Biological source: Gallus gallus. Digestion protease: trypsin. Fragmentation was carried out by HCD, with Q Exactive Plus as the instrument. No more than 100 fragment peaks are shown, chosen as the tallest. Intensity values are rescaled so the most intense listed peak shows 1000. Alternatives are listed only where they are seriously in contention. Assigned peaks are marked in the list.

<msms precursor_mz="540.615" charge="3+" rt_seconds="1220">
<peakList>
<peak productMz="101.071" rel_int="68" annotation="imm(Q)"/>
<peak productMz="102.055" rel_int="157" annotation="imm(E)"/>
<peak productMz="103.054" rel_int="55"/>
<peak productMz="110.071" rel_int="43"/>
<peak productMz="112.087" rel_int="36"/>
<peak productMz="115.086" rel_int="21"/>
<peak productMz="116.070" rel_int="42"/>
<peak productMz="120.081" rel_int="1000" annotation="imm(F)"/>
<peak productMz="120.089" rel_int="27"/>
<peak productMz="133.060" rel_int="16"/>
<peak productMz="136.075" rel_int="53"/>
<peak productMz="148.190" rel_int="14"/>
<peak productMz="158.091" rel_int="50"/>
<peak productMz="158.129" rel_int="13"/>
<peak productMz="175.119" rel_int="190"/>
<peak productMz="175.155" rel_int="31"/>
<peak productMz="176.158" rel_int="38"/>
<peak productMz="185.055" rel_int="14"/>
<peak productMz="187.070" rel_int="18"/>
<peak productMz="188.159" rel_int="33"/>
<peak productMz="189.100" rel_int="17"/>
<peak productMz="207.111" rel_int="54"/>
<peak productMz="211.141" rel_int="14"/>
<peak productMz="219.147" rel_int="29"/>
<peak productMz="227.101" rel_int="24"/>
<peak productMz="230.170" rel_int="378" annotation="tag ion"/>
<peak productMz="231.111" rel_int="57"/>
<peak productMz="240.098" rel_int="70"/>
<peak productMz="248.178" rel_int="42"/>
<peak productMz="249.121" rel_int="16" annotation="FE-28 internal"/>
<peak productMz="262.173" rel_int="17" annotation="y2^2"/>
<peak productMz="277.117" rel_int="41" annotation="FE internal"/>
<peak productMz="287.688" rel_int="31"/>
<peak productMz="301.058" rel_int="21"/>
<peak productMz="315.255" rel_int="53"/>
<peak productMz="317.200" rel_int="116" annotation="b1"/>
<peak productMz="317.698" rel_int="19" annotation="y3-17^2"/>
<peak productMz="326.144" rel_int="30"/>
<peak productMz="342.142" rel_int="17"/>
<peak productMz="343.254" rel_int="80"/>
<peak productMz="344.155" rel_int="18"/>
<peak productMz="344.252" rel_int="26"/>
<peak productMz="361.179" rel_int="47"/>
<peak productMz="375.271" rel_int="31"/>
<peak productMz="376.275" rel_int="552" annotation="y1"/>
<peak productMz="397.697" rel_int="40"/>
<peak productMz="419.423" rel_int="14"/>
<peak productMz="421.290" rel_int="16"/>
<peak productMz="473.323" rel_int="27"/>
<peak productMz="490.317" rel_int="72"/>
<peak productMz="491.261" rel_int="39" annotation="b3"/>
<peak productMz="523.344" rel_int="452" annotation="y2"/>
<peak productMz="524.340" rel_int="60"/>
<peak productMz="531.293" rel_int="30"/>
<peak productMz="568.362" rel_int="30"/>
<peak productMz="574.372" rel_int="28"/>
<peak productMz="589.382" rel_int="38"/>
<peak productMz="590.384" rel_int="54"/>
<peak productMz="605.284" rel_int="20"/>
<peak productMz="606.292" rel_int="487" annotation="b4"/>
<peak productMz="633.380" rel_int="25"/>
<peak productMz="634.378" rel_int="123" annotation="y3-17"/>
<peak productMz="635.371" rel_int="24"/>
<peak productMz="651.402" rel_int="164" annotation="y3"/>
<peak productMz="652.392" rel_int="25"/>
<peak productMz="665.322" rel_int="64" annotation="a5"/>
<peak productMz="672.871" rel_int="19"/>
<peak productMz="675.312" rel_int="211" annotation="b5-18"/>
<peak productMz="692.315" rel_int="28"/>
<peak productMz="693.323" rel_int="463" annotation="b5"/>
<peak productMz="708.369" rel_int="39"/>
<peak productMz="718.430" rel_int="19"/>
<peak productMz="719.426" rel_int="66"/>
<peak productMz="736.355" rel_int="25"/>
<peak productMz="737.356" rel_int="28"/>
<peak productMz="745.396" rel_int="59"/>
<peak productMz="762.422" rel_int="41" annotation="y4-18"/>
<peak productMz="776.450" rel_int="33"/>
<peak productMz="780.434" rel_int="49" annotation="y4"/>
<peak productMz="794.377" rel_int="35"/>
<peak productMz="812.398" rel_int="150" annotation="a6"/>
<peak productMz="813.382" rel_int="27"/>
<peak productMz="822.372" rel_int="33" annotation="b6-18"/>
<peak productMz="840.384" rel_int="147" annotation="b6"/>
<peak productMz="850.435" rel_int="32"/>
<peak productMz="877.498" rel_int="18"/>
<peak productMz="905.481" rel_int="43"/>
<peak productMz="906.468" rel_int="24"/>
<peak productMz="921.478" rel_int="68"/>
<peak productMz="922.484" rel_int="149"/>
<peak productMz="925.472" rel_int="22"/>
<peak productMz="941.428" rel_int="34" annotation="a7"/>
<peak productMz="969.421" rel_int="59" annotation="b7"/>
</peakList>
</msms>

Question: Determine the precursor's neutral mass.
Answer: That works out to 1618.823 Da: (m/z − 1.00728) × 3.

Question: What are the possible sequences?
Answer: (+229.16)-SSSDSFEQFK(+229.16)
Confidence: secure

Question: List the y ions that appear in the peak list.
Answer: y1, y2, y3 and y4.

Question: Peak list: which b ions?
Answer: b1, b3, b4, b5, b6 and b7.

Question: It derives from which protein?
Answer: Bromodomain containing 4 (BRD4, A0A8V0XER3), residues 1218 to 1227.

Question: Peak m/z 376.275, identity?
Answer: m/z 376.275 = y1; the last residue (K), charge 1+.